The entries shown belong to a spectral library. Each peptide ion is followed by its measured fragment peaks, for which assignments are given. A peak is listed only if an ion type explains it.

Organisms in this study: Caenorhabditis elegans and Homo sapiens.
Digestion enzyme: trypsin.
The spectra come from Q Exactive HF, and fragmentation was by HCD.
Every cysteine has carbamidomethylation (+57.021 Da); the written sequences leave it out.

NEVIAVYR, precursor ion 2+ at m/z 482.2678
72.081 524 immonium V
84.045 155 immonium E-H2O
86.097 999 immonium L/I
87.056 158 a1
102.055 168 immonium E
136.076 235 immonium Y
143.118 161 int. AV-CO
171.113 123 int. AV
175.119 242 y1
216.098 174 a2
226.083 89 b2-H2O
244.092 214 b2
321.156 68 y2-NH3
343.161 65 b3
508.288 134 y4
621.375 196 y5
720.444 130 y6
Estimated confidence: secure

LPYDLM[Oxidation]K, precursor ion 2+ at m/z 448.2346
70.066 618 immonium P
84.081 187 immonium K-NH3
86.097 999 immonium L/I
88.040 51 immonium D
129.103 278 y1-H2O
130.086 169 y1-NH3
136.076 157 immonium Y
147.113 265 y1
183.149 145 a2
211.144 72 b2
294.148 59 y2
359.691 174 y6-CH4SO^2
376.151 102 int. PYD
391.691 308 y6^2
407.232 70 y3
489.235 53 b4
522.260 89 y4
621.327 116 y5-CH4SO
685.320 129 y5
718.380 78 y6-CH4SO
Estimated confidence: secure